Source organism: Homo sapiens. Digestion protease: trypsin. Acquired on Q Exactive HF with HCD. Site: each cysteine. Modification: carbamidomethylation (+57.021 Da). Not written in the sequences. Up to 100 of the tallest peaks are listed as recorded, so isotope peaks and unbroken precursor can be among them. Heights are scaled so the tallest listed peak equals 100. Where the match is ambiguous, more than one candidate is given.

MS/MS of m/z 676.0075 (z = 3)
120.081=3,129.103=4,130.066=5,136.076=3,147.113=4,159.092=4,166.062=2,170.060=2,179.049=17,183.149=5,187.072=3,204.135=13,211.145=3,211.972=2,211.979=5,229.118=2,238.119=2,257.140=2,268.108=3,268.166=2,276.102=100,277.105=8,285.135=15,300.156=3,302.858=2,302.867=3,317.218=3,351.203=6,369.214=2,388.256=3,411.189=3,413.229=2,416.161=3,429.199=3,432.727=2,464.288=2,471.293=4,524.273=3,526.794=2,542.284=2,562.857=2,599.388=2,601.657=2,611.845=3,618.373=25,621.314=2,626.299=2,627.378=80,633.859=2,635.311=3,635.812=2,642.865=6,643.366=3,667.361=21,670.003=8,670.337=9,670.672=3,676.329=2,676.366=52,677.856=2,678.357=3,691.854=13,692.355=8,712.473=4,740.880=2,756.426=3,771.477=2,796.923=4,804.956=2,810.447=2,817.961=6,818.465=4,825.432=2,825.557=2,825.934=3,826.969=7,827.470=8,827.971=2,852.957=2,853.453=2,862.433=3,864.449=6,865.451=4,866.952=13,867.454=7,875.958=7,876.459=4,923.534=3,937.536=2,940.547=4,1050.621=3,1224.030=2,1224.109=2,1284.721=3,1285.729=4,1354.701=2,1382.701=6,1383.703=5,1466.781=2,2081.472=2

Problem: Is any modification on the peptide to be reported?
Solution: Yes. Modification entry: phosphorylation on S7.

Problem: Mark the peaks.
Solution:
120.081 F immonium
179.049 y1
183.149 int(PL-CO)
211.145 int(PL)
257.140 a2
268.166 int(PLG)
276.102 y2
277.105 y2 M+1
285.135 b2
369.214 int(PLGT)
413.229 b3
416.161 y4-H2O
432.727 b7-H3PO4^2
626.299 y6-H2O
635.311 b10^2
635.812 b10^2 M+1
642.865 b11-H3PO4^2
643.366 b11-H3PO4^2 M+1
670.003 prec-H2O^3
670.337 prec-H2O^3 M+1
670.672 prec-H2O^3 M+2
691.854 b11^2
692.355 b11^2 M+1
796.923 b13^2
825.432 b14^2
825.934 b14^2 M+1
826.969 b15-H3PO4^2
827.470 b15-H3PO4^2 M+1
827.971 b15-H3PO4^2 M+2
862.433 y15-H2O^2
864.449 b7-H3PO4
865.451 b7-H3PO4 M+1
866.952 b15-H2O^2
867.454 b15-H2O^2 M+1
875.958 b15^2
876.459 b15^2 M+1
1284.721 b11-H3PO4
1285.729 b11-H3PO4 M+1
1354.701 a11
1382.701 b11
1383.703 b11 M+1

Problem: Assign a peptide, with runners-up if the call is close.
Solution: FHKPRES[+79.9663]PPLLPLGTPC
ID confidence: 99%

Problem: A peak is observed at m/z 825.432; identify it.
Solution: The peak at m/z 825.432 is b14^2: the first 14 residues (FHKPRESPPLLPLG), charge 2+.

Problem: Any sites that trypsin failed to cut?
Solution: Count: 1. Location: after R5.

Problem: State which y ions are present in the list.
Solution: y1 and y2.